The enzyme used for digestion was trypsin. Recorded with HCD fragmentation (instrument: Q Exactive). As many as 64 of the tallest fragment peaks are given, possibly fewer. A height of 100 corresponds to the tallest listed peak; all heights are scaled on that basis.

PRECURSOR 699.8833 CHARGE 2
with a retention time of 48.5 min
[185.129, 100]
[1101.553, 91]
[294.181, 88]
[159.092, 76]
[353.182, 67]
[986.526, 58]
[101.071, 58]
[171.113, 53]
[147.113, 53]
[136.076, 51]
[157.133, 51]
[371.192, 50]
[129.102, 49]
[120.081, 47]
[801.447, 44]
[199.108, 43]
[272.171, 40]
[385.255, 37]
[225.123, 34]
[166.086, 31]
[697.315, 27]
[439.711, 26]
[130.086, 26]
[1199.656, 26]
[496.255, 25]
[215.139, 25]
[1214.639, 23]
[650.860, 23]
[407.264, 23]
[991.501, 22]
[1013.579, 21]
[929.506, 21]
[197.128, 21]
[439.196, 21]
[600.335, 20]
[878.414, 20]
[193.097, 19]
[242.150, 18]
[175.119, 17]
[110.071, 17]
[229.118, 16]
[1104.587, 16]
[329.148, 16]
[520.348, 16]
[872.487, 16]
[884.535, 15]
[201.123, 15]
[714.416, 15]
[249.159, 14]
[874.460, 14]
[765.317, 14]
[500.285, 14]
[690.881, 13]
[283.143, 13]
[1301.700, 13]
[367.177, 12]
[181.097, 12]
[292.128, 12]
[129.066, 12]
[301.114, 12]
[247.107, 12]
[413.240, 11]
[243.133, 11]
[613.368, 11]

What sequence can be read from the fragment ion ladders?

The precursor, m/z 699.8833 with charge state 2+, has neutral mass 1397.752 Da.

y ions: C-terminus first, starting mass water plus a proton (19.018):
y1 175.119: +156.101 = R
y2 272.171: +97.052 = P
y3 385.255: +113.084 = L/I
y4 500.285: +115.030 = D
y5 613.368: +113.083 = L/I
y6 714.416: +101.048 = T
y7 801.447: +87.031 = S
y8 872.487: +71.040 = A
y9 929.506: +57.019 = G
y10 986.526: +57.020 = G
y11 1101.553: +115.027 = D
y12 1214.639: +113.086 = L/I
Subtract the last y ion from the whole peptide (MH+): 184.12 = a mass that would fit A + L/I

b-ion ladder, read starting at the N-terminus, from a single proton (1.007):
b2 185.129: +184.122 = a mass that would fit A + L/I
b4 413.240: +228.111 = a mass that would fit D + L/I, or E + V, or M + P

From these steps alone: (184.122 Da)LDGGASTLDLPR. Leu and Ile weigh the same, so both are written L.

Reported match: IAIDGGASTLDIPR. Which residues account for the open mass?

Gap 184.122 -> IA (184.121)
Calculated mass 1397.751 Da; observed 1397.752 Da.

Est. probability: 99%
Identified fragments:
m/z 157.133: a2
m/z 175.119: y1
m/z 185.129: b2
m/z 272.171: y2
m/z 301.114: int. DGGA
m/z 385.255: y3
m/z 413.240: b4
m/z 500.285: y4
m/z 613.368: y5
m/z 690.881: parent-H2O^2
m/z 714.416: y6
m/z 801.447: y7
m/z 872.487: y8
m/z 929.506: y9
m/z 986.526: y10
m/z 1101.553: y11
m/z 1214.639: y12